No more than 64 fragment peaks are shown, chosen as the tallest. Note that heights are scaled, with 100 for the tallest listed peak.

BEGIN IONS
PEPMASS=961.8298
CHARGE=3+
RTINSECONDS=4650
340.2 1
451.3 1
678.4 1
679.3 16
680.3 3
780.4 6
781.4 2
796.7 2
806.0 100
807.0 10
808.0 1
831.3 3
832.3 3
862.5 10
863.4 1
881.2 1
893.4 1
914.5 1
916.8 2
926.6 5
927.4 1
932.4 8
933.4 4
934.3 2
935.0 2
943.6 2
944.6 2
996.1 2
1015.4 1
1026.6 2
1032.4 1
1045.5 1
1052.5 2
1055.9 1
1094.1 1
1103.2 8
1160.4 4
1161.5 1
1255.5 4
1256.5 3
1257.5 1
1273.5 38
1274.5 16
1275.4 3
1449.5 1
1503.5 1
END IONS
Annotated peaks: 679.3 is y_3 +PMK[TMTpro] | 780.4 is y_4 +T | 806.0 is y_12²⁺ | 862.5 is y_13²⁺ +I | 926.6 is y_14²⁺ +Q | 1032.4 is b_9 | 1160.4 is b_10 +Q | 1273.5 is b_11 +I | 1052.5 is b_19²⁺ | 1103.2 is b_20²⁺ +T | 1255.5 is b_11-H2O | 680.3 is y_3+i | 781.4 is y_4+i | 1161.5 is b_10+i | 1256.5 is b_11-H2O+i | 1274.5 is b_11+i
Candidate sequences:
- NENPVDYTVQIPPSTTYAITPMK[TMTpro] 90%
PTMs: a TMTpro tag on K23 | Elemental formula: C123[13C]7H204N28[15N]2O41S | Calculated monoisotopic mass: 2882.4697 Da | Intensity explained: 77% | Bond coverage: 5 of 22 | Protein match: Interleukin enhancer-binding factor 3 (ILF3, Q12906) | Position in protein: 349-371 | Protein's organism: Homo sapiens

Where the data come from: This one is from Homo sapiens. Recorded for this sample: material: retina (macular punch inferior to fovea); mixed in multiplex: post-mortem interval 12 h and 18 h, 7 donors; fraction: high pH fraction 25% acetonitrile. Proteins were cut into peptides with trypsin. MS2 spectra: CID, acquired on Orbitrap Eclipse. MS2 resolution: low (0.5 m/z tolerance).